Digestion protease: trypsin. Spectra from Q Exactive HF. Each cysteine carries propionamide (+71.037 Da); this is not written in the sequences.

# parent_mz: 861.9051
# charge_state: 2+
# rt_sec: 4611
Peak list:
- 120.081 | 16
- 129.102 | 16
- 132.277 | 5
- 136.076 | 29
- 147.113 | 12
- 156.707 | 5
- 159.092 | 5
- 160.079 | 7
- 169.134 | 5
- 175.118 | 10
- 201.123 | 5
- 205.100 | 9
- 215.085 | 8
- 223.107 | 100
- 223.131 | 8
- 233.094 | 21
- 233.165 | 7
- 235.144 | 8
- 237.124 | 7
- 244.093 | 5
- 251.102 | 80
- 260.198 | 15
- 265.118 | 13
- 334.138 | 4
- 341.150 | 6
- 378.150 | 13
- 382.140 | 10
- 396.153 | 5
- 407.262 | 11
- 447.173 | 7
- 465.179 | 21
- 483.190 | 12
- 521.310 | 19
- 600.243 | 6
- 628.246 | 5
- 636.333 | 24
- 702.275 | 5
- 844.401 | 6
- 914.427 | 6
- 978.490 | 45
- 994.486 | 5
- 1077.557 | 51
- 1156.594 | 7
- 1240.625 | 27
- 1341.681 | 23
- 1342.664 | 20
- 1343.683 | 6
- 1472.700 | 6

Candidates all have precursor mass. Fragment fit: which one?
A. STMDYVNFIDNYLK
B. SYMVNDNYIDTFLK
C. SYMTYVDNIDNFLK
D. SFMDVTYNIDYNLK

Choose C, SYMTYVDNIDNFLK. Match counts for b and y ions: 2 for A, 7 for B, 13 for C and 2 for D.

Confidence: secure
Assignments:
223.107	a2
251.102	b2
1077.557	y9
978.490	y8
136.076	imm. Y
1240.625	y10
636.333	y5
1341.681	y11
465.179	b4-H2O
233.094	b2-H2O
521.310	y4
129.102	y1-H2O
120.081	imm. F
260.198	y2
265.118	TY internal
483.190	b4
147.113	y1
407.262	y3
382.140	b3
237.124	TY-CO internal
1472.700	y12
628.246	b5-H2O